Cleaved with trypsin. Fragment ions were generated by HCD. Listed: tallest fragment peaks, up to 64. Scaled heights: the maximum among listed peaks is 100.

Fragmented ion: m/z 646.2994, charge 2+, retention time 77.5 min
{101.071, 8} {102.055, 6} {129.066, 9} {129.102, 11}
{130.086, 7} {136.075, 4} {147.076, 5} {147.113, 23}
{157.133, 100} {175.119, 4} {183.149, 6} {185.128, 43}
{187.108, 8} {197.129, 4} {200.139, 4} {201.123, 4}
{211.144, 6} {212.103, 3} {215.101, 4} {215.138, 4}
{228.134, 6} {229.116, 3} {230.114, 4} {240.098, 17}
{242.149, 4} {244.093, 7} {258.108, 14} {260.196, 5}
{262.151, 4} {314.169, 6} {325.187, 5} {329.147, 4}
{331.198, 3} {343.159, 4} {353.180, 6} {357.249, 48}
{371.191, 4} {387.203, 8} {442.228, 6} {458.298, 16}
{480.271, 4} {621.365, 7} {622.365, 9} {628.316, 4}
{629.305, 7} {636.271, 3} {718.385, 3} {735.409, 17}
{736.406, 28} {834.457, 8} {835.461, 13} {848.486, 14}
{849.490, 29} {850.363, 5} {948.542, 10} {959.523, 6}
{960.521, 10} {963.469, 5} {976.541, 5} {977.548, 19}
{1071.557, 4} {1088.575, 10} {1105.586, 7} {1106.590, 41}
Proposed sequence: DVNLDVQMDSR - probable
Modified residues: none; Chemical formula: C51H86N16O21S; Explained intensity: 7%; Backbone bonds with an ion: 6 of 10; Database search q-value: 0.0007; Protein: AAA family ATPase (GCN20, Q5ABB0); Position in protein: 549-559; Measured neutral mass: 1290.584 Da
Annotation:
Imm-Q: 101.071
y1+: 175.119
a2+: 187.108
b2+: 215.101
y2+: 262.151
b3+: 329.147
b4+: 442.228
y5+: 636.271
y7+: 850.363
y8+: 963.469